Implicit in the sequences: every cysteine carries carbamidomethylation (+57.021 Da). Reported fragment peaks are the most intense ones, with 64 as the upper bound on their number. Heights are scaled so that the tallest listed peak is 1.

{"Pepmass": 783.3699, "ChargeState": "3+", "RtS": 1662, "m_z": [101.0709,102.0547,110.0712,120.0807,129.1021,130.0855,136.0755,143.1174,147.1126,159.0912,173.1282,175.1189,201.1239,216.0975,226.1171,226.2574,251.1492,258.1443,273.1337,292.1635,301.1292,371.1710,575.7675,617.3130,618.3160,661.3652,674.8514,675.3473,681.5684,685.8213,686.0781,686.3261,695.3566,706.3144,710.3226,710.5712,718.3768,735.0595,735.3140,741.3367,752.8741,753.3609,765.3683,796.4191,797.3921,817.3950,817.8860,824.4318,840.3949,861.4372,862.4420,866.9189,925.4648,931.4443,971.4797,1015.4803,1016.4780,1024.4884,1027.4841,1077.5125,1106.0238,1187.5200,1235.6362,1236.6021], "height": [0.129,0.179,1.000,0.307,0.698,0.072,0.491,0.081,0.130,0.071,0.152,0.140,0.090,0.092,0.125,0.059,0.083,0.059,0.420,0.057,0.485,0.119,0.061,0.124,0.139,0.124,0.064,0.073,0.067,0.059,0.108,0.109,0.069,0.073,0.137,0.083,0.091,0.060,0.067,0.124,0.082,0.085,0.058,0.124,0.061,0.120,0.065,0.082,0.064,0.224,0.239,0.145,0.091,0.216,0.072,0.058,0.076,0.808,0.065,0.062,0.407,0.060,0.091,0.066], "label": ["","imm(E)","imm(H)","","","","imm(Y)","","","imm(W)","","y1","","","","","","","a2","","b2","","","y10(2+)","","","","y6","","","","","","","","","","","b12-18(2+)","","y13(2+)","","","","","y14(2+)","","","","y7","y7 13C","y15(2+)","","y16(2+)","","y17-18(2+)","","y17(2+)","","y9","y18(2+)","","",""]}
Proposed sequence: HYWEVEVGDRTDWAIGVCR, probability 99%
Modified residues: only the fixed ones | Elemental formula: C104H150N30O31S | Theoretical neutral mass: 2347.0804 Da | Mass error: +3.2 ppm | Matched intensity: 54% | Cleavages seen: 11 of 18 | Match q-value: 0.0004 | Source protein: Butyrophilin subfamily 1 member A1 (BTN1A1, Q13410) | Location: 358-376 | Species: Homo sapiens | Residues the ladder does not order: V7-D9, T11-D12, A14-C18

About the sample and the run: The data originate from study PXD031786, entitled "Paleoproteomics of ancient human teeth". Sample from Homo sapiens. Sample details: material: ancient tooth. Proteins were subjected to digestion with trypsin. The mass spectrometer used for acquisition was Orbitrap Exploris 480.